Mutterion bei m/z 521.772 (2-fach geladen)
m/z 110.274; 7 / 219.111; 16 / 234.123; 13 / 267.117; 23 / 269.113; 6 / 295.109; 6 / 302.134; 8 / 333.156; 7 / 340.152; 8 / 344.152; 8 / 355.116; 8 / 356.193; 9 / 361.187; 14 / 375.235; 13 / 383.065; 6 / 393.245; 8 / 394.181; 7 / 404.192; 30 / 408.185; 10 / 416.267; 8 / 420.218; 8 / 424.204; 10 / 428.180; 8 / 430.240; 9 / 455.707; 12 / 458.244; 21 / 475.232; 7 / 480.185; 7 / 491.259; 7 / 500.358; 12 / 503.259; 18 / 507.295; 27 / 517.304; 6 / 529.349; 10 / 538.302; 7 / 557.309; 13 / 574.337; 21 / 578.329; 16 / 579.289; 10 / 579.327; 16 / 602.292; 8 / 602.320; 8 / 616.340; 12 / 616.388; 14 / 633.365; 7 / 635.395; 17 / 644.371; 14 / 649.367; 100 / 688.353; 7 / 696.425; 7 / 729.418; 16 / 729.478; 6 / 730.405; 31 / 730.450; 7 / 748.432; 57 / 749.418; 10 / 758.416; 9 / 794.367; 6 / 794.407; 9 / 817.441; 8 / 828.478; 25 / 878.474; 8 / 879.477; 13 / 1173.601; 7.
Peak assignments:
y3 +FVK: 393.25
y4 +N: 507.30
y5 +A: 578.33
y6 +A: 649.37
y7 +V: 748.43
y8 +M: 879.48
b2 +YM: 295.11
b3 +V: 394.18
a2: 267.12
int ANF: 333.16
int VAAN: 356.19
int NFV: 361.19
int AANF: 404.19
Likeliest peptide: YMVAANFVK (prob. 99%)
Share of listed intensity explained: 37%
Bond coverage: 6 of 8
Protein match: Protein phosphatase PP2A regulatory subunit A (paa1, Q9UT08)
Residues: 263-271
Precursor neutral mass: 1041.529 Da

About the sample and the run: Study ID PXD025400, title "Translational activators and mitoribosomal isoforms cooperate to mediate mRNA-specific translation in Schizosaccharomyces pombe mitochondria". The sample was obtained from Schizosaccharomyces pombe 927. Recorded for this sample: material: mitochondria; extract: anti-cMyc immunoprecipitate. The digestion used trypsin. Instrument | timsTOF Pro.